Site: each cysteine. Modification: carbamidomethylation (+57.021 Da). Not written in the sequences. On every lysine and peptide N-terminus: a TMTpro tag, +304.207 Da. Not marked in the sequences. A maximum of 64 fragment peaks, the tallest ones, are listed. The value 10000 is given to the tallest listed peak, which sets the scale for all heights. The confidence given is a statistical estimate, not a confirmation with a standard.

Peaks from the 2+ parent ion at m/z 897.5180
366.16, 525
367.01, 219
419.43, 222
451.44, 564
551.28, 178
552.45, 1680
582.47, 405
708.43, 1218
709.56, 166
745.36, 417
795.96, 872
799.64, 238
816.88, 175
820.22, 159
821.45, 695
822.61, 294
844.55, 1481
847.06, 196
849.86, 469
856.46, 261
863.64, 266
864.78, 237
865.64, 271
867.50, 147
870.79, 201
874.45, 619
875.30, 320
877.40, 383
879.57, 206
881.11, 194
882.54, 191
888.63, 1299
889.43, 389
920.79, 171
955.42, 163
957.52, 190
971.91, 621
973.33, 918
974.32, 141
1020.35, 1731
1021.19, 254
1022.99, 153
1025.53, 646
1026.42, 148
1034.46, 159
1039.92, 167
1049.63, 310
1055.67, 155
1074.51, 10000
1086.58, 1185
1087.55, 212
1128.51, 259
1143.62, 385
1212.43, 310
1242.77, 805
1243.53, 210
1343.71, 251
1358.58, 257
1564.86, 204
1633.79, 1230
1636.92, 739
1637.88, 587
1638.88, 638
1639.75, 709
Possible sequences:
#1 NYYEVLGVTK (confident)
Modified residues: only the fixed ones; Calculated monoisotopic mass: 1793.0220 Da; Intensity explained: 32%; Cleavages seen: 9 of 9; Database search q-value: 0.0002; Organism: Homo sapiens; Precursor neutral mass: 1793.021 Da
Fragment matches:
mz,ion
419.43,b1
451.44,y1
552.45,y2
582.47,b2
708.43,y4
709.56,y4 isotope
745.36,b3
821.45,y5
822.61,y5 isotope
856.46,b4-H2O
874.45,b4
875.30,b4 isotope
888.63,p-H2O 2+
973.33,b5
974.32,b5 isotope
1049.63,y7
1086.58,b6
1087.55,b6 isotope
1143.62,b7
1242.77,b8
1343.71,b9

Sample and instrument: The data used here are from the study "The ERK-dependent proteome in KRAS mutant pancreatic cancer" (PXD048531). The sample was prepared from Homo sapiens. Conditions of this sample: material: cultured cells; health: pancreatic ductal adenocarcinoma (KRAS mutant); extract: total peptides (global proteome); multiplexed conditions: SCH772984 1 uM vs vehicle (DMSO), 1 h and 24 h; fraction: 16. Proteins were subjected to digestion with trypsin. Acquisition details: instrument Orbitrap Fusion Lumos, fragmentation CID. Fragment m/z values are accurate only to about 0.5.